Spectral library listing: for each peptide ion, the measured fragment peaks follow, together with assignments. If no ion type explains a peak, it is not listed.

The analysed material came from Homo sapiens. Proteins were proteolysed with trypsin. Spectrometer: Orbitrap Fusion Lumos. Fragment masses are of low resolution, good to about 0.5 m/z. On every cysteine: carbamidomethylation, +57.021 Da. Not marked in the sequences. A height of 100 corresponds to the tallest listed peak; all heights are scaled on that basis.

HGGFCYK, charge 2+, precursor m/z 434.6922
129.10=95[y1-H2O]  136.05=65[immonium Y]  147.04=58[y1]
195.05=42[b2]  310.12=33[y2]  399.09=40[b4]
425.47=32[precursor-H2O++]  559.07=33[b5]  731.21=100[y6]
732.18=34[y6 isotope]
Chance of being right: 98%